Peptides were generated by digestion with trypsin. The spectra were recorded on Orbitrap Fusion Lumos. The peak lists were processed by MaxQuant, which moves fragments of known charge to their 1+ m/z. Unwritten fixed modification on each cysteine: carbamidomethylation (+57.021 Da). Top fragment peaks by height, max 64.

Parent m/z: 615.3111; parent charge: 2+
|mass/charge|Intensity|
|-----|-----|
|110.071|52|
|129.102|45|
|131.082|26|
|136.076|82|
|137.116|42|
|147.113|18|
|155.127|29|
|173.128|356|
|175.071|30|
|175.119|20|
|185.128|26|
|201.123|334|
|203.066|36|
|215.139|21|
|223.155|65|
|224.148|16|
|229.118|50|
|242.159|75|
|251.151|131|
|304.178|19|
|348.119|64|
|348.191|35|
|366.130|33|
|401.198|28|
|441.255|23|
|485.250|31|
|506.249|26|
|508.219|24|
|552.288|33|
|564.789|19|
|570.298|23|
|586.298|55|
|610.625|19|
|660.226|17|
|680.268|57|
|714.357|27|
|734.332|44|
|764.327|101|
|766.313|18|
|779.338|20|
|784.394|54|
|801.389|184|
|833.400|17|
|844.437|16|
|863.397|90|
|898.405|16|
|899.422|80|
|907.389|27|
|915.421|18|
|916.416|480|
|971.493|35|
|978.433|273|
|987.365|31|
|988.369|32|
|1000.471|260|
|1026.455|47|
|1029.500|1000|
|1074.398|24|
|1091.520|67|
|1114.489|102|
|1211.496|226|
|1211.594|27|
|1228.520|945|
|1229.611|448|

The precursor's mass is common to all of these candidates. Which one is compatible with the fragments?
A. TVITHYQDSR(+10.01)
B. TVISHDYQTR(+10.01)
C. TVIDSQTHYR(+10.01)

C fits best.

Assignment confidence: 0.99
Fragment annotation: 1029.500 y8, 916.416 y7, 1229.611 precursor, 173.128 a2, 201.123 b2, 801.389 y6, 136.076 imm Y, 586.298 y4, 110.071 imm H, 229.118 int. ID, 203.066 int. DS, 348.191 y2, 485.250 y3, 175.071 int. DS-28, 401.198 y6^2, 714.357 y5, 506.249 y8-18^2, 185.128 y1, 564.789 y9^2, 898.405 y7-18